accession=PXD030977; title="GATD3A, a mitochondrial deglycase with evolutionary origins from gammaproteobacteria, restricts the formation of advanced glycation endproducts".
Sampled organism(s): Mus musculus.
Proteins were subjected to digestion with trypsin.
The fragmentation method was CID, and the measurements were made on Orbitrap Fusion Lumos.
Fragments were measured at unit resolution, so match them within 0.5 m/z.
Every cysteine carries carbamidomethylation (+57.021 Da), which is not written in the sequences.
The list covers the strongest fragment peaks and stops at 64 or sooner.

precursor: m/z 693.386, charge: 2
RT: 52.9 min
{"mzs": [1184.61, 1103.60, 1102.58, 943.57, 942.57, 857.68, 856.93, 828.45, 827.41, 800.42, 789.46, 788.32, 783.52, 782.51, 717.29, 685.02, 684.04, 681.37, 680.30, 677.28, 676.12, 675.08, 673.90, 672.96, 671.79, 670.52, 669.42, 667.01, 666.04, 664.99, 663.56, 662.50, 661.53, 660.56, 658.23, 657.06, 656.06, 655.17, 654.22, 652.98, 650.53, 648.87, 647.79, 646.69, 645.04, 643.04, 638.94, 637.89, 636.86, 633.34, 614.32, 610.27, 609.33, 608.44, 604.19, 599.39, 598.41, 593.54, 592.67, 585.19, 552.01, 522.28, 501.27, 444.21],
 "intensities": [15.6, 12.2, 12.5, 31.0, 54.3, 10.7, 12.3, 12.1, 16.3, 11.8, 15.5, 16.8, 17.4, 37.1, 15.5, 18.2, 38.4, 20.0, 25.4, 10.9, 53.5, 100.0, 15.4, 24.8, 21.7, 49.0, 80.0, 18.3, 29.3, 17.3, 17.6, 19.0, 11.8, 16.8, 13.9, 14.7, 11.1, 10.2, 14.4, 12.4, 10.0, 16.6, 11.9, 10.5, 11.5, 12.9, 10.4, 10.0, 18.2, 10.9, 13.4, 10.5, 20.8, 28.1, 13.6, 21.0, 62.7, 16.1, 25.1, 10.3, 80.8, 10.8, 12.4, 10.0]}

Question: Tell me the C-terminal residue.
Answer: That is lysine (K).

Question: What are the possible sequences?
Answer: IGLCCIAPVLAAK, 0.99

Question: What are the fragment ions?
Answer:
m/z 501.27: y5
m/z 598.41: y6
m/z 669.42: y7
m/z 782.51: y8
m/z 942.57: y9
m/z 1102.58: y10
m/z 552.01: y10²⁺
m/z 608.44: y11²⁺
m/z 636.86: y12²⁺
m/z 444.21: b4
m/z 604.19: b5
m/z 717.29: b6
m/z 788.32: b7
m/z 684.04: prec-H2O²⁺
m/z 599.39: y6+i
m/z 783.52: y8+i
m/z 943.57: y9+i

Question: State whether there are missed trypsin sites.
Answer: None were missed.

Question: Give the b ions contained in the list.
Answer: b4, b5, b6 and b7.